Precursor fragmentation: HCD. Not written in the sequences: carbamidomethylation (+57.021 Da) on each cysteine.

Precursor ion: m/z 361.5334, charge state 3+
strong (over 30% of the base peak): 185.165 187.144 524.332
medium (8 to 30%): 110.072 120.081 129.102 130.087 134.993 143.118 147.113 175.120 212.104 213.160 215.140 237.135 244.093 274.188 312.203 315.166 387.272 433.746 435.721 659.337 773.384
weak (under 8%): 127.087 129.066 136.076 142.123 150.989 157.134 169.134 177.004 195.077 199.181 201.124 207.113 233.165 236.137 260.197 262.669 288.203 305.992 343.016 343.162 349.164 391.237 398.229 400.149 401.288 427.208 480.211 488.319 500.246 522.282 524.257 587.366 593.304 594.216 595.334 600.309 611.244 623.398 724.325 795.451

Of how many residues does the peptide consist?
9 residues long.

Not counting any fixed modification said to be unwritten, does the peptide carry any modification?
No modification to report.

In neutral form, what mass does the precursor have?
Subtract 1.00728 from the m/z and multiply the result by 3: 1081.578 Da.

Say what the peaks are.
147.113 y1
260.197 y2
391.237 y3
522.282 y4
659.337 y5
773.384 y6
435.721 y7^2
213.160 b2
129.102 y1-18
130.087 y1-17
427.208 y7-17^2
185.165 a2
349.164 internal PNH
400.149 internal HMM
611.244 internal PNHMM
724.325 internal PNHMML
110.072 imm H

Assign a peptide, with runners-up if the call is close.
VLPNHMMLK, probability 0.99

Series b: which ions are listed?
b2.

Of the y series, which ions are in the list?
y1, y2, y3, y4, y5, y6 and y7.